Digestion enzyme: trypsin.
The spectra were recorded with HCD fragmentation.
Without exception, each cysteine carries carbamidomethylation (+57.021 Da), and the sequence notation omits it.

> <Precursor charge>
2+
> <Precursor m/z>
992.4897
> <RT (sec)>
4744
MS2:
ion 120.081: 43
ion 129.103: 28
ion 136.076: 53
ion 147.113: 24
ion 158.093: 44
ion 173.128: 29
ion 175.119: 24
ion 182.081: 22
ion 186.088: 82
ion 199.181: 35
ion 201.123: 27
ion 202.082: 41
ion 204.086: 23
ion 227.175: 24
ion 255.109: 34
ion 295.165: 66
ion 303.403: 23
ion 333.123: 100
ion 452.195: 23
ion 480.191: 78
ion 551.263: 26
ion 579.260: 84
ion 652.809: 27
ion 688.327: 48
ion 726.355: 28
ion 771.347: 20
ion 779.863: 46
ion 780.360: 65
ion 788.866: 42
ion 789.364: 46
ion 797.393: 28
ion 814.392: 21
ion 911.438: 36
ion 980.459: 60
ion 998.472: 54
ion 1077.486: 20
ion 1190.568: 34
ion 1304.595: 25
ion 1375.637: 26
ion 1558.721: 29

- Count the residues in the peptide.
  17 residues.

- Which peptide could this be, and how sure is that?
  1. NAM[+15.9949]FVPHYTLNANSIIY	99%

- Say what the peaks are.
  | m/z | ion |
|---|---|
| 120.081 | Imm-F |
| 136.076 | Imm-Y |
| 158.093 | a2 |
| 173.128 | int. SI-CO |
| 182.081 | y1 |
| 186.088 | b2 |
| 199.181 | int. II-CO |
| 201.123 | int. SI |
| 202.082 | int. NS |
| 227.175 | int. II |
| 295.165 | y2 |
| 333.123 | b3 |
| 452.195 | a4 |
| 480.191 | b4 |
| 551.263 | a5 |
| 579.260 | b5 |
| 652.809 | b11^2+ |
| 688.327 | b12^2+ |
| 726.355 | int. PHYTLN |
| 779.863 | b14-H2O^2+ |
| 780.360 | b14-H2O^2+ isotope |
| 788.866 | b14^2+ |
| 789.364 | b14^2+ isotope |
| 1077.486 | b9 |
| 1190.568 | b10 |
| 1375.637 | b12 |
| 1558.721 | b14-H2O |

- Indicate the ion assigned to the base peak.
  The ion at m/z 333.123 is b3, corresponding to the first 3 residues (NAM), charge 1+.

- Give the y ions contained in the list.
  y1 and y2.